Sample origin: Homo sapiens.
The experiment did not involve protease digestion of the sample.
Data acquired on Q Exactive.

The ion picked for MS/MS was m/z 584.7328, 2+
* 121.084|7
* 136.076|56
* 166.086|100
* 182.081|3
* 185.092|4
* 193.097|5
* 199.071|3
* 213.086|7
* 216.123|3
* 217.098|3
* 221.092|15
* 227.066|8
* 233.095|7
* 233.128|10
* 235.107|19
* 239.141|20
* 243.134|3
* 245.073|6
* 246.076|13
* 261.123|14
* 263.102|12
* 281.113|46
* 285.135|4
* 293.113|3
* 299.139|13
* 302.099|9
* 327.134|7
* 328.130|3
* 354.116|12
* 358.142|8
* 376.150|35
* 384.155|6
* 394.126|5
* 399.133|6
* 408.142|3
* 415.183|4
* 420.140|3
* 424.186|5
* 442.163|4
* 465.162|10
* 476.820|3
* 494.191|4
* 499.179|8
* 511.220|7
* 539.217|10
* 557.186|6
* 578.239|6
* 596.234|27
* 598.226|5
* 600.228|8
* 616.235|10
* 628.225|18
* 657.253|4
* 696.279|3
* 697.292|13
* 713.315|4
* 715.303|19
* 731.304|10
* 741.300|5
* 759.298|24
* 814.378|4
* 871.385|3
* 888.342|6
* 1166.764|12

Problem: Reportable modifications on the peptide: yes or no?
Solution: No, none.

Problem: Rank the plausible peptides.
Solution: DPYYGYEDF
Assignment confidence: 99%

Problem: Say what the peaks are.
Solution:
* 166.086 = y1
* 281.113 = y2
* 213.086 = b2
* 376.150 = b3
* 539.217 = b4
* 596.234 = b5
* 759.298 = b6
* 888.342 = b7
* 263.102 = y2-H2O
* 358.142 = b3-H2O
* 185.092 = a2
* 511.220 = a4
* 731.304 = a6
* 193.097 = YG-CO internal
* 221.092 = YG internal
* 233.128 = PY-CO internal
* 261.123 = PY internal
* 293.113 = YE internal
* 299.139 = YY-CO internal
* 327.134 = YY internal
* 384.155 = YYG internal
* 408.142 = YED internal
* 424.186 = PYY internal
* 465.162 = GYED internal
* 136.076 = imm Y

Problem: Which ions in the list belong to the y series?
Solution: y1 and y2.

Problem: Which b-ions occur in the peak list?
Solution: b2, b3, b4, b5, b6 and b7.

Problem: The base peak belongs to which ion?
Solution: m/z: 166.086 | Ion: y1 | Description: the last residue (F), charge 1+

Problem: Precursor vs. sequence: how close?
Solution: theoretical_mz=584.7271; error=+9.7 ppm.